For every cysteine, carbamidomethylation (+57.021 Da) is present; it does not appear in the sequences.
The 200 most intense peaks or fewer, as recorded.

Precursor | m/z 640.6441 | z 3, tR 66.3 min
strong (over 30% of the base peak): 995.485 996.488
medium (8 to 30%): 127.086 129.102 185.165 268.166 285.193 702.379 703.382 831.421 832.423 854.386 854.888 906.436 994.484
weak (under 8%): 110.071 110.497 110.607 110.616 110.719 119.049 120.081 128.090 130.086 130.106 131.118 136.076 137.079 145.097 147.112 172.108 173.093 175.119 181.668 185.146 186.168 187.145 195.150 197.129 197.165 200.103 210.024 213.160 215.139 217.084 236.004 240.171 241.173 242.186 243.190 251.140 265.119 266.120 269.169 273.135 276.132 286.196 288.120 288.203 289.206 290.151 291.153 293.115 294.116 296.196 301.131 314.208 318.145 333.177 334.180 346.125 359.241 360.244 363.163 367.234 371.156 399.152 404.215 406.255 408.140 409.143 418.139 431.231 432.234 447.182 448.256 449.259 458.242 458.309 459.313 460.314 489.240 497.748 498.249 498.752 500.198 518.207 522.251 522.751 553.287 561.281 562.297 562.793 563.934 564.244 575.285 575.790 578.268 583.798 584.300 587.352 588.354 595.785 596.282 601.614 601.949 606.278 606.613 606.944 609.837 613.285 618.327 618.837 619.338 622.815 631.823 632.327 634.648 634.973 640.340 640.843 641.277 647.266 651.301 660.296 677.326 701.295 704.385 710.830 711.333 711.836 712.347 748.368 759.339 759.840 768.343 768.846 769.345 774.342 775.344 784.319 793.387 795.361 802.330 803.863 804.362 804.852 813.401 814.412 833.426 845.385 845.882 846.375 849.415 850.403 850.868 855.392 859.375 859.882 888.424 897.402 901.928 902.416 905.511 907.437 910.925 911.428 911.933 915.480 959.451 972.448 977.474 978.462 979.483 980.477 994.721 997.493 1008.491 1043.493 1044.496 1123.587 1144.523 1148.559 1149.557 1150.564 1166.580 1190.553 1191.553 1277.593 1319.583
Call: VLTADTEFHGTALCAGEK [0.99]
Modified residues: only the fixed ones | Chemical formula: C82H130N22O29S | Monoisotopic mass: 1918.9095 Da | Mass error: +0.5 ppm | Bonds covered: 15 of 17 | Protein's organism: Mycobacterium tuberculosis
Explained peaks: {"147.112": "y1", "333.177": "y3", "404.215": "y4", "564.244": "y5", "677.326": "y6", "748.368": "y7", "849.415": "y8", "906.436": "y9", "1043.493": "y10", "522.251": "y10^2", "1190.553": "y11", "595.785": "y11^2", "710.830": "y13^2", "768.343": "y14^2", "803.863": "y15^2", "854.386": "y16^2", "910.925": "y17^2", "213.160": "b2", "314.208": "b3", "129.102": "y1-H2O", "130.086": "y1-NH3", "888.424": "y9-H2O", "651.301": "y12-H2O^2", "759.339": "y14-H2O^2", "845.385": "y16-H2O^2", "901.928": "y17-H2O^2", "902.416": "y17-NH3^2", "195.150": "b2-H2O", "296.196": "b3-H2O", "367.234": "b4-H2O", "712.347": "b7-H2O", "185.165": "a2", "634.973": "prec-NH3^3", "288.120": "int TAD", "346.125": "int DTE", "418.139": "int CAGE", "110.071": "imm. H", "120.081": "imm. F", "130.106": "y1-H2O M+1", "186.168": "a2 M+1", "334.180": "y3 M+1", "522.751": "y10^2 M+1", "596.282": "y11^2 M+1", "711.333": "y13^2 M+1", "711.836": "y13^2 M+2", "759.840": "y14-H2O^2 M+1", "768.846": "y14^2 M+1", "769.345": "y14^2 M+2", "804.362": "y15^2 M+1", "845.882": "y16-H2O^2 M+1", "854.888": "y16^2 M+1", "855.392": "y16^2 M+2", "907.437": "y9 M+1", "911.428": "y17^2 M+1", "911.933": "y17^2 M+2", "1044.496": "y10 M+1", "1191.553": "y11 M+1"}

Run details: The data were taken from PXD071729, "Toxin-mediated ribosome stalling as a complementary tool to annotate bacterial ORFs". This sample is of Mycobacterium tuberculosis H37Rv origin. Protein cleavage by trypsin. Mass spectrometer used: Orbitrap Eclipse.